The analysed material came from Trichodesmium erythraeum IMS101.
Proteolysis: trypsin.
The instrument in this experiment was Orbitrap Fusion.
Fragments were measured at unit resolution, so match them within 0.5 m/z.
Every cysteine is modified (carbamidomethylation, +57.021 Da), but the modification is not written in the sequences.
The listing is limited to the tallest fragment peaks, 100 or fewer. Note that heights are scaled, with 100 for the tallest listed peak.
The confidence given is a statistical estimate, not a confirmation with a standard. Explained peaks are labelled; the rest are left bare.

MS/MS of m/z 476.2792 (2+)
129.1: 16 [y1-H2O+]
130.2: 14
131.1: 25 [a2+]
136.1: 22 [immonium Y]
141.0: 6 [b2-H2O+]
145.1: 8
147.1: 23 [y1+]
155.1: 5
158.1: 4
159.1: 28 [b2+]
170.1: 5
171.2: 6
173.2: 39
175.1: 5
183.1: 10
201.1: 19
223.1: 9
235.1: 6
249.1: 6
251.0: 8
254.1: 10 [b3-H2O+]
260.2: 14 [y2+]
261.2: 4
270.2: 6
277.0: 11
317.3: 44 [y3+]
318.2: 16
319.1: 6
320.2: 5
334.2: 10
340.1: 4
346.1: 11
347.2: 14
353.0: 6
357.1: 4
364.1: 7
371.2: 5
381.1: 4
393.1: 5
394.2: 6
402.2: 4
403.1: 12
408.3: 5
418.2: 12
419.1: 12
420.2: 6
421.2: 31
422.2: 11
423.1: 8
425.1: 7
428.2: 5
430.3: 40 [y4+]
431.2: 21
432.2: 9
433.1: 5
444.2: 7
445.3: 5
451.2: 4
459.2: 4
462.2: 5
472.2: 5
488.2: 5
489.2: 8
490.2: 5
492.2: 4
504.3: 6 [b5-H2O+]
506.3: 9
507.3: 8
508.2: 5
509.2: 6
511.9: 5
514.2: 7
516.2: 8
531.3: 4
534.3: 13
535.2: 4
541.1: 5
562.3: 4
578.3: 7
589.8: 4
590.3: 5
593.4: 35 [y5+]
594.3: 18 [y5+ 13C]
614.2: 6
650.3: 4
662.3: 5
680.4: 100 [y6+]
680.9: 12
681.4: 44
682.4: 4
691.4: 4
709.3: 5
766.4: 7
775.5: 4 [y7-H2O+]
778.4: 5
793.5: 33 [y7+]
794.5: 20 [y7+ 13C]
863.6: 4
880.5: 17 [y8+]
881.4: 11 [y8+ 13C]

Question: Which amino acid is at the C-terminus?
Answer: K, that is, lysine.

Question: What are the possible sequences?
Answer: {"ASLSYLGIK": "near certain"}

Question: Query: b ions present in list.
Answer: b2.

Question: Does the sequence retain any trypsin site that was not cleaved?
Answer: No.